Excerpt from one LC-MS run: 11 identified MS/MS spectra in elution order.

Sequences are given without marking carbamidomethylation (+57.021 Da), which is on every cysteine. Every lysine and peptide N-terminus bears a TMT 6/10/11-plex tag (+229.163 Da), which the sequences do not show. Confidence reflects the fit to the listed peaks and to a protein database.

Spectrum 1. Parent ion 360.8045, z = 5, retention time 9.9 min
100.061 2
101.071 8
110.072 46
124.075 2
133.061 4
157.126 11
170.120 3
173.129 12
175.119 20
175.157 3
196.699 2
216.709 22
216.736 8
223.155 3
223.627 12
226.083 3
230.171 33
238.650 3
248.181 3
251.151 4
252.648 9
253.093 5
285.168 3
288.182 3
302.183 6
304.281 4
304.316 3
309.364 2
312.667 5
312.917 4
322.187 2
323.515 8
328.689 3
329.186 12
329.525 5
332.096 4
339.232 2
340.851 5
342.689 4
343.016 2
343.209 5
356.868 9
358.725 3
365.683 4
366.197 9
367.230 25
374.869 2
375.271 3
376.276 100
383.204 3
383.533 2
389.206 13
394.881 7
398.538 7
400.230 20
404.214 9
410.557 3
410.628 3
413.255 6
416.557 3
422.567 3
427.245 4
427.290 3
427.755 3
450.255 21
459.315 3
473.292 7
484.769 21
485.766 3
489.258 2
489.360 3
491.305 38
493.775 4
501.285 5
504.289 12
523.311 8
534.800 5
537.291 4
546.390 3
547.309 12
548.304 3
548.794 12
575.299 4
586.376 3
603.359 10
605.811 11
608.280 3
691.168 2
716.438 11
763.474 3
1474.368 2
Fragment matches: 101.071 = Imm-Q; 110.072 = Imm-H; 223.155 = int. LH-28; 230.171 = cleaved tag; 251.151 = int. LH; 252.648 = b2(2+); 253.093 = int. HD; 285.168 = b5(3+); 302.183 = b3(2+); 323.515 = b6(3+); 339.232 = a1; 358.725 = b4(2+); 366.197 = b7(3+); 367.230 = b1; 376.276 = y1; 404.214 = b8(3+); 427.245 = b5(2+); 473.292 = y2-18; 484.769 = b6(2+); 491.305 = y2; 504.289 = b2; 548.794 = b7(2+); 603.359 = b3; 605.811 = b8(2+); 716.438 = b4
Best candidate: HHVLHDQNVDK
Confidence: 99%

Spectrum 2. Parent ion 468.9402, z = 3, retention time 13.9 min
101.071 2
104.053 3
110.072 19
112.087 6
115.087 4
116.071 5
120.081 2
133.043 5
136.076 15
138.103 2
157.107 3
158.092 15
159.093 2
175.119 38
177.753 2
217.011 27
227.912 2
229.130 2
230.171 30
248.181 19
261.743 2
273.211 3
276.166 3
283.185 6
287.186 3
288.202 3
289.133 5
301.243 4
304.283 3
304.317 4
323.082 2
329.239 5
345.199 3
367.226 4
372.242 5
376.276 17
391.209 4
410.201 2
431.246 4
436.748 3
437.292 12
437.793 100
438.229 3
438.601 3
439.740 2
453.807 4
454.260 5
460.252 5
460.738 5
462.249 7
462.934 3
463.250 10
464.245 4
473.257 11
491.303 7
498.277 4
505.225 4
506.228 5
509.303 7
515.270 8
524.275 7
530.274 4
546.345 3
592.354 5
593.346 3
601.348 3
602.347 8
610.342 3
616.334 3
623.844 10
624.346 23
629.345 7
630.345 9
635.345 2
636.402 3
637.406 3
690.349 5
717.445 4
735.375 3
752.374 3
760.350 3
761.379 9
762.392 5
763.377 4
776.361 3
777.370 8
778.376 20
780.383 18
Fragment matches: 112.087 = Imm-R-17; 133.043 = Imm-C(cam); 230.171 = cleaved tag; 283.185 = b3-17(2+); 301.243 = a1; 329.239 = b1; 376.276 = y1; 460.738 = y6(2+); 462.934 = parent-18(3+); 491.303 = y2; 515.270 = b7(2+); 530.274 = y7-17(2+); 592.354 = y3; 636.402 = b4-17; 752.374 = y4
Best candidate: VRPACTDK
Confidence: 90%

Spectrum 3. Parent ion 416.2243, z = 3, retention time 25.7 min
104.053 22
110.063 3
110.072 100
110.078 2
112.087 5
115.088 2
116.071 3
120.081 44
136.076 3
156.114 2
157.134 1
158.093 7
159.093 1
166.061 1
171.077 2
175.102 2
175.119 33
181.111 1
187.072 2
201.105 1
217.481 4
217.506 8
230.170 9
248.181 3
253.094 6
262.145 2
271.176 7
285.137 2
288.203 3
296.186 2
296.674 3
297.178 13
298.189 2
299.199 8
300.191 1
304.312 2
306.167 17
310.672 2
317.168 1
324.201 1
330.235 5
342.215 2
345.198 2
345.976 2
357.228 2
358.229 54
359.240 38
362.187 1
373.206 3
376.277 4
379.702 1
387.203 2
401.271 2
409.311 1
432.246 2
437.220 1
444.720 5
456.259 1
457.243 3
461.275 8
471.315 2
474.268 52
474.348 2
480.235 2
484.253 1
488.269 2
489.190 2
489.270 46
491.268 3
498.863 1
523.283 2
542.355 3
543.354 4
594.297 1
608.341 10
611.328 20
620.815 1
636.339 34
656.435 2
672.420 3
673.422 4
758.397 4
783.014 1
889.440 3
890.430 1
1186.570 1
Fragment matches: 104.053 = Imm-M; 110.072 = Imm-H; 112.087 = Imm-R-17; 120.081 = Imm-F; 158.093 = y1-17; 175.119 = y1; 187.072 = int. DA; 230.170 = cleaved tag; 253.094 = int. HD; 271.176 = y2-17; 285.137 = int. FH; 288.203 = y2; 306.167 = y5(2+); 330.235 = a1; 342.215 = y3-17; 358.229 = b1; 359.240 = y3; 379.702 = y6(2+); 387.203 = b4(2+); 444.720 = b5(2+); 456.259 = y4-18; 457.243 = y4-17; 461.275 = a2; 474.268 = y4; 480.235 = b6(2+); 489.270 = b2; 594.297 = y5-17; 608.341 = a3; 611.328 = y5; 636.339 = b3; 758.397 = y6; 889.440 = y7
Best candidate: QMFHDALR
Confidence: 99%

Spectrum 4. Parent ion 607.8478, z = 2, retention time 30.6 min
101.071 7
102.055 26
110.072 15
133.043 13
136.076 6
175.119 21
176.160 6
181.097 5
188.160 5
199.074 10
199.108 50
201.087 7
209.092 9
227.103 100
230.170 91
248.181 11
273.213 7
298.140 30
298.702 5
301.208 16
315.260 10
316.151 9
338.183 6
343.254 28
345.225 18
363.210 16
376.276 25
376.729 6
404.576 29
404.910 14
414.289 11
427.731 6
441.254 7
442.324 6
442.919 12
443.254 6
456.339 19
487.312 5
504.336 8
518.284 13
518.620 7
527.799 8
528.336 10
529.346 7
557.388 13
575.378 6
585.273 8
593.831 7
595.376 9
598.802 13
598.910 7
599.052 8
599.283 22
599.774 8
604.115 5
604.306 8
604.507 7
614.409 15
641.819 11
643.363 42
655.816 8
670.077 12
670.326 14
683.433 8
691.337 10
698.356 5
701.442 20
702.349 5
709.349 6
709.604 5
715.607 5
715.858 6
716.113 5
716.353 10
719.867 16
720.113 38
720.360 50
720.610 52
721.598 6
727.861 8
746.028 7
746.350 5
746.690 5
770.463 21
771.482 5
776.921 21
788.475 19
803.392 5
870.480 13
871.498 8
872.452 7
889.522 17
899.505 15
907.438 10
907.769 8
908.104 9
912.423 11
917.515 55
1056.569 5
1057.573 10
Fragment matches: 102.055 = Imm-E; 175.119 = y1; 230.170 = cleaved tag; 315.260 = a1; 343.254 = b1; 345.225 = y3; 442.324 = b2; 870.480 = b6; 872.452 = y8
Best candidate: LVSPEDVAR
Confidence: 90%

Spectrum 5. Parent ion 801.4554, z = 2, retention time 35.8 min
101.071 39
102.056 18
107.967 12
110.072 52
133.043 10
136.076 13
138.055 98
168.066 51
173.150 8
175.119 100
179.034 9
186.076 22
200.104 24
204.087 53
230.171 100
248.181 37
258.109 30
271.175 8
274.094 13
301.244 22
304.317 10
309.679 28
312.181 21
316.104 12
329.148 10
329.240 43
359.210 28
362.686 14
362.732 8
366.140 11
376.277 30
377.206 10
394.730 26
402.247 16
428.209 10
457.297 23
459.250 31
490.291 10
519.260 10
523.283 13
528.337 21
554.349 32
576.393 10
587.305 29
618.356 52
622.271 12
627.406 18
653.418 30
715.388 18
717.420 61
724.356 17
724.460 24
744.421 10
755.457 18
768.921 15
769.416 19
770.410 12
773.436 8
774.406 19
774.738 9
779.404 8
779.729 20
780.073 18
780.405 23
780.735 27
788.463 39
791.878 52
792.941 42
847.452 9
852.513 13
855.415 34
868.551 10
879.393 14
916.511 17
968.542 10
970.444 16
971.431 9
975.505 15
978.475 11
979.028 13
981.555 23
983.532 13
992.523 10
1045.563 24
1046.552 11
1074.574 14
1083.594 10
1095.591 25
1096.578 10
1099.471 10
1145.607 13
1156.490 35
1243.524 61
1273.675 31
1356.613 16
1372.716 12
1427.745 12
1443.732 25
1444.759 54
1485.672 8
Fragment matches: 101.071 = Imm-Q; 133.043 = Imm-C(cam); 175.119 = y1; 230.171 = cleaved tag; 271.175 = y2-17; 301.244 = a1; 329.240 = b1; 457.297 = b2; 528.337 = b3; 627.406 = b4; 755.457 = b5; 792.941 = parent-17(2+); 847.452 = y7; 868.551 = b6; 975.505 = y8; 1074.574 = y9; 1145.607 = y10; 1273.675 = y11
Best candidate: VQAVQLCQSALR
Confidence: 99%
Probably co-isolated: M(+15.99)LQVAQELSGEDMHQFHR (3+), giving 312.181 = y2; 459.250 = y3; 490.291 = b2; 587.305 = y4; 717.420 = b4; 916.511 = b6; 1045.563 = b7; 1099.471 = y8; 1156.490 = y9; 1243.524 = y10; 1356.613 = y11

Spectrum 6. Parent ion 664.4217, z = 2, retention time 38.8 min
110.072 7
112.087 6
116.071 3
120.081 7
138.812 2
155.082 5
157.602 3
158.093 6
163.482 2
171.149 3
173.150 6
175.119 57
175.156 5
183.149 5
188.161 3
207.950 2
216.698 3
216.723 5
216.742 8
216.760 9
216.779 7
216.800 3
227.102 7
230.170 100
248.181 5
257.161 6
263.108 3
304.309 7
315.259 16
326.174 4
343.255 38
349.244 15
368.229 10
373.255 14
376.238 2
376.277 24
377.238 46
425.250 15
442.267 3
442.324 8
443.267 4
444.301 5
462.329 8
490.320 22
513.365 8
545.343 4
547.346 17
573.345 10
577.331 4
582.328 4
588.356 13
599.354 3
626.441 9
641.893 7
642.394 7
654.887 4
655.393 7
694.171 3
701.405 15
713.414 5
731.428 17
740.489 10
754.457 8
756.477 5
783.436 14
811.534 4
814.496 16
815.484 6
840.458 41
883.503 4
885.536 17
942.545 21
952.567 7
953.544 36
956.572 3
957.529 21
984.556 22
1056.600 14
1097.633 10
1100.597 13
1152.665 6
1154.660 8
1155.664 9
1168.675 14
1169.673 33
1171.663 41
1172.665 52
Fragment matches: 230.170 = cleaved tag; 315.259 = a1; 343.255 = b1; 376.277 = y1; 442.324 = b2; 513.365 = b3; 588.356 = y3; 626.441 = b4; 740.489 = b5; 815.484 = y5; 952.567 = b7
Best candidate: LVALNPDK
Confidence: 90%
Probably co-isolated: FIGPSPEVVR (2+), giving 175.119 = y1; 373.255 = y3; 547.346 = b3; 599.354 = y5; 731.428 = b5; 783.436 = y7; 840.458 = y8; 953.544 = y9; 957.529 = b7; 1056.600 = b8; 1155.664 = b9

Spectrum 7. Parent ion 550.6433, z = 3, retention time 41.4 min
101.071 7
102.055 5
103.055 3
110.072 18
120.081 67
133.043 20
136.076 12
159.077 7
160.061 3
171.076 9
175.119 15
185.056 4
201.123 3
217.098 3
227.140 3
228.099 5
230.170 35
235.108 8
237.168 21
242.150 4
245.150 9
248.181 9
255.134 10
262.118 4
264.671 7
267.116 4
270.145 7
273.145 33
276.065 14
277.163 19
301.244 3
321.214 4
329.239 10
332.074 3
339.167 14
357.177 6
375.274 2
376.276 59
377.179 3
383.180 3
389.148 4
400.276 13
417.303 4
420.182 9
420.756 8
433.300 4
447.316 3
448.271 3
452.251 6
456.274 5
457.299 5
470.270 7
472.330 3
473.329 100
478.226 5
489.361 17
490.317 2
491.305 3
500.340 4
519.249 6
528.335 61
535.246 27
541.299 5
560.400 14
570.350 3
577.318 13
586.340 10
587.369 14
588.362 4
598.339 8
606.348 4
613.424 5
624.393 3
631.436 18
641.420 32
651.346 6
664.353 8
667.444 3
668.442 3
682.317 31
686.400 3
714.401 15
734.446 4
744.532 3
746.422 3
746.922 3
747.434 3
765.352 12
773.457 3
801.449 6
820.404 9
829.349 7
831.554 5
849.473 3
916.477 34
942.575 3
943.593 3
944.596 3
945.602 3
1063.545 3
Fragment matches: 101.071 = Imm-Q; 120.081 = Imm-F; 133.043 = Imm-C(cam); 230.170 = cleaved tag; 237.168 = y2(2+); 242.150 = int. QL; 262.118 = int. FN; 276.065 = int. CD; 301.244 = a1; 329.239 = b1; 376.276 = y1; 389.148 = int. LCD; 400.276 = b2; 473.329 = y2; 500.340 = a3; 528.335 = b3; 570.350 = y3-17; 587.369 = y3; 613.424 = a4; 624.393 = b4-17; 641.420 = b4; 734.446 = y4; 773.457 = a5; 801.449 = b5; 849.473 = y5; 916.477 = b6; 1063.545 = b7
Best candidate: VAQLCDFNPK
Confidence: 99%

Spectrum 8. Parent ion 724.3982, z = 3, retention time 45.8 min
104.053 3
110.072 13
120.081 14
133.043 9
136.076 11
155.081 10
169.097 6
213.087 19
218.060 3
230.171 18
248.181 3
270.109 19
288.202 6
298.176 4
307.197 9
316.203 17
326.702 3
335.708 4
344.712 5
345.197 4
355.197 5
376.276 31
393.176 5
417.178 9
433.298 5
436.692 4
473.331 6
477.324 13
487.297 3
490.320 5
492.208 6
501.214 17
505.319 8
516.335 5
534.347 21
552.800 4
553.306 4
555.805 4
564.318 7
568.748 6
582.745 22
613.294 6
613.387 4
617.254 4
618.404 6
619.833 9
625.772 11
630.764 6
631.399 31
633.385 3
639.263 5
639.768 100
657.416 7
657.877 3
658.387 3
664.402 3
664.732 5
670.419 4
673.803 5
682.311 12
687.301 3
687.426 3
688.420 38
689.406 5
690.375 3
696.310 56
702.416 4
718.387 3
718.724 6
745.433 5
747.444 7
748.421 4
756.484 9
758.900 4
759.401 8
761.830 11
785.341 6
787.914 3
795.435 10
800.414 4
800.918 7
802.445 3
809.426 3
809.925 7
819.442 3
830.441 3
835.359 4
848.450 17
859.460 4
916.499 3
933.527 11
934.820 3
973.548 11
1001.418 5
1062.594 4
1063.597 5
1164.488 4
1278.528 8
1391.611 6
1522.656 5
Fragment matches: 110.072 = Imm-H; 230.171 = cleaved tag; 376.276 = y1; 505.319 = y2; 555.805 = b8(2+); 618.404 = y3; 619.833 = b9(2+); 718.387 = parent-18(3+); 718.724 = parent-17(3+); 745.433 = b5; 747.444 = y4; 916.499 = y5-17; 933.527 = y5; 973.548 = b7
Best candidate: SDSLILDHQWELEK
Confidence: 90%

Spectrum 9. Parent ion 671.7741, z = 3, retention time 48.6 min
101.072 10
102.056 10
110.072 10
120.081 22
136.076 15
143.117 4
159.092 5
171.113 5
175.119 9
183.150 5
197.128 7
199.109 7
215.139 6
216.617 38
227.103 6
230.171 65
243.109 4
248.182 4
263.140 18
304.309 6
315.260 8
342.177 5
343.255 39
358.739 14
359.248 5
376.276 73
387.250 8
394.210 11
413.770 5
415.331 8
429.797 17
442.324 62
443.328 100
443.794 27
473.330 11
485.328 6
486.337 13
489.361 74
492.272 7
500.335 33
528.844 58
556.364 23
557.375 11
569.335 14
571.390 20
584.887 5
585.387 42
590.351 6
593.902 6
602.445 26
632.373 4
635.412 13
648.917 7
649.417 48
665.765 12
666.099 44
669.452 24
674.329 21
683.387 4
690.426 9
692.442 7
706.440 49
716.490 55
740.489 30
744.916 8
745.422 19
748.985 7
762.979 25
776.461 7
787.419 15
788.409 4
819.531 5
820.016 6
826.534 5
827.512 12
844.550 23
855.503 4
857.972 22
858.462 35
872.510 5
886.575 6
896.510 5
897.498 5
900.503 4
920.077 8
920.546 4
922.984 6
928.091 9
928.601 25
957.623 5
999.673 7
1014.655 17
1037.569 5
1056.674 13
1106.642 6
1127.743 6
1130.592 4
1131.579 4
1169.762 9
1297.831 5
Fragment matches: 101.072 = Imm-Q; 102.056 = Imm-E; 143.117 = int. GL-28; 171.113 = int. GL; 230.171 = cleaved tag; 243.109 = int. QN; 358.739 = b2(2+); 359.248 = y1-17; 376.276 = y1; 387.250 = b3(2+); 443.794 = b4(2+); 489.361 = y2; 500.335 = b5(2+); 528.844 = b6(2+); 585.387 = b7(2+); 602.445 = y3; 649.417 = b8(2+); 665.765 = parent-18(3+); 666.099 = parent-17(3+); 706.440 = b9(2+); 716.490 = y4; 762.979 = b10(2+); 819.531 = b11(2+); 827.512 = y5-17; 844.550 = y5; 886.575 = b4; 957.623 = y6; 999.673 = b5; 1014.655 = y7; 1056.674 = b6; 1127.743 = y8; 1169.762 = b7; 1297.831 = b8
Best candidate: KEGLLGLQNLLK
Confidence: 99%
Probably co-isolated: LAAALAVEPEPERPIPVMPLPSR (4+), giving 175.119 = y1; 485.328 = b3; 556.364 = b4; 669.452 = b5; 740.489 = b6; 896.510 = y8; 1106.642 = y10

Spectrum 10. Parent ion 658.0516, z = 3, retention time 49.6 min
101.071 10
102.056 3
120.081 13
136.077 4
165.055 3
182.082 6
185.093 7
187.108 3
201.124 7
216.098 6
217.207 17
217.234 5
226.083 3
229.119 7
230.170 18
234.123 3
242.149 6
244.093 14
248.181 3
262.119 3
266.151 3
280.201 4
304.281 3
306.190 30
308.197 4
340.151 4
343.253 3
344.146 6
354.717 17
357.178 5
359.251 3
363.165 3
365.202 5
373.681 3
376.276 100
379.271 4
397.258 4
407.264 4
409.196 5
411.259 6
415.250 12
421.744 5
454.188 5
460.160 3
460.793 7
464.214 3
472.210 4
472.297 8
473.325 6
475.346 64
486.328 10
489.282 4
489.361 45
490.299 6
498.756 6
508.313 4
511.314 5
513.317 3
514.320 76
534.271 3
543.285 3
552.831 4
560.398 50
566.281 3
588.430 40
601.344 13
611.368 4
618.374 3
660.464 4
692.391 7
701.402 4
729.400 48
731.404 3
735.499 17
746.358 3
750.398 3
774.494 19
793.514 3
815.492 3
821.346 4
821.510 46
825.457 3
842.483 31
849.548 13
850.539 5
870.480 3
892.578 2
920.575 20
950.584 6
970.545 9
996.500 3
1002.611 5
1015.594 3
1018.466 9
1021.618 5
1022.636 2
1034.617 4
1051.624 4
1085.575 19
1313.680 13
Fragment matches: 101.071 = Imm-Q; 102.056 = Imm-E; 230.170 = cleaved tag; 343.253 = b1; 344.146 = int. DLD; 357.178 = int. LQD; 359.251 = y1-17; 376.276 = y1; 472.297 = b2; 489.361 = y2; 560.398 = y3; 601.344 = b3; 701.402 = a4; 729.400 = b4; 774.494 = y5; 825.457 = b5-17; 842.483 = b5; 970.545 = b6; 1002.611 = y7; 1085.575 = b7; 1313.680 = b9
Best candidate: LEEQLQDLDVALK
Confidence: 99%
Probably co-isolated: GQVPPLVTTNFLVK (3+), giving 415.250 = b2; 475.346 = y2; 514.320 = b3; 588.430 = y3; 611.368 = b4; 735.499 = y4; 821.510 = b6; 920.575 = b7; 950.584 = y6

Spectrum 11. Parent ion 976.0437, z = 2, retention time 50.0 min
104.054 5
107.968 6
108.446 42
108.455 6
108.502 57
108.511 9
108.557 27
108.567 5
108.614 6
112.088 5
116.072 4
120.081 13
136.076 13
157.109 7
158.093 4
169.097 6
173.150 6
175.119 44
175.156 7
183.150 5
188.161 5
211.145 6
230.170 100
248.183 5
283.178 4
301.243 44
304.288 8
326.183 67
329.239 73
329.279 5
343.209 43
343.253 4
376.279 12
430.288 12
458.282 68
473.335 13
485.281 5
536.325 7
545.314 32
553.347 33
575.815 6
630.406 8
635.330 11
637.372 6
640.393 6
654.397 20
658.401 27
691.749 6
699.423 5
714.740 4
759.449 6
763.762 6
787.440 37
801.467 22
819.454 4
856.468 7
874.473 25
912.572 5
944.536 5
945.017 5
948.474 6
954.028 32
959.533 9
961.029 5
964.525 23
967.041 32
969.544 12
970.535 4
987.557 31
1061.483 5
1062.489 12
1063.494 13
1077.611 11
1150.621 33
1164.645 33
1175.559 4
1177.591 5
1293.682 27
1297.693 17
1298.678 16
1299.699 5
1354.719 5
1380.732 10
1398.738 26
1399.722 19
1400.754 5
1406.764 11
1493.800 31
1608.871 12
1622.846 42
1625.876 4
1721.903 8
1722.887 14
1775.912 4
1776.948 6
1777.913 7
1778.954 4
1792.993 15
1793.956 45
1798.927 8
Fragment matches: 112.088 = Imm-R-17; 120.081 = Imm-F; 136.076 = Imm-Y; 157.109 = y1-18; 158.093 = y1-17; 169.097 = int. PA; 175.119 = y1; 183.150 = int. PI-28; 211.145 = int. PI; 230.170 = cleaved tag; 301.243 = a1; 326.183 = y3-17; 329.239 = b1; 343.209 = y3; 430.288 = a2; 458.282 = b2; 536.325 = y5-17; 545.314 = b3; 553.347 = y5; 630.406 = a4; 637.372 = y6-17; 640.393 = b4-18; 654.397 = y6; 658.401 = b4; 759.449 = a5; 787.440 = b5; 801.467 = y7; 856.468 = b6-18; 874.473 = b6; 964.525 = y8; 967.041 = parent-18(2+); 969.544 = b7-18; 987.557 = b7; 1077.611 = y9; 1150.621 = b8; 1164.645 = y10; 1293.682 = y11; 1297.693 = b9; 1380.732 = b10-18; 1398.738 = b10; 1406.764 = y12; 1493.800 = y13; 1608.871 = b12; 1622.846 = y14
Best candidate: VESLESLYFTPIPAR
Confidence: 99%

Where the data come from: Organism(s): Rattus norvegicus. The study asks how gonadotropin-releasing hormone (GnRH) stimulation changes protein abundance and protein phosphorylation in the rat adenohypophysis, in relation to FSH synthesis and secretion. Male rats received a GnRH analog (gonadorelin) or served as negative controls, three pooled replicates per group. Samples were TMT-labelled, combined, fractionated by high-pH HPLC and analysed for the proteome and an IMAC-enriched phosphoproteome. The sample: material: adenohypophysis; multiplexed conditions: negative control and GnRH (gonadorelin) treated. Digested with trypsin. The peptide ions were fragmented by HCD; the mass spectrometer was Q Exactive HF.